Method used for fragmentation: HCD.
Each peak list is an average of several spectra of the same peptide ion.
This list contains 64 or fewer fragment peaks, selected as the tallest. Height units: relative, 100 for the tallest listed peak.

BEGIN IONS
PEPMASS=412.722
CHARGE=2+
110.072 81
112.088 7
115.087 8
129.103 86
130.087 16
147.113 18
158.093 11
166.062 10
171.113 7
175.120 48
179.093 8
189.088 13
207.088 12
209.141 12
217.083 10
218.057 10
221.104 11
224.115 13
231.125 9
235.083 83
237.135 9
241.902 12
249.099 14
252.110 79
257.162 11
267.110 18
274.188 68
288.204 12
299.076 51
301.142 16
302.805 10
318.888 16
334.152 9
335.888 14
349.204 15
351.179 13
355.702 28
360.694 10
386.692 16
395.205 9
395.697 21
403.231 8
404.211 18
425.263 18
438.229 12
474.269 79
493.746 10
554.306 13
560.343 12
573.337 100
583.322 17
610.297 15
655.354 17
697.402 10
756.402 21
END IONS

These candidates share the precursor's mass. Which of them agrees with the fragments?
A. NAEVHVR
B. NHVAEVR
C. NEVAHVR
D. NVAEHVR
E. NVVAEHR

Best fit: B

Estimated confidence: high, 99%
Fragment matches: 175.120: y1; 274.188: y2; 403.231: y3; 474.269: y4; 573.337: y5; 355.702: y6^2; 252.110: b2; 351.179: b3; 158.093: y1-17; 257.162: y2-17; 235.083: b2-17; 334.152: b3-17; 224.115: a2; 404.211: p-17^2; 171.113: int VA; 209.141: int HV-28; 237.135: int HV; 110.072: immonium H; 112.088: immonium R-17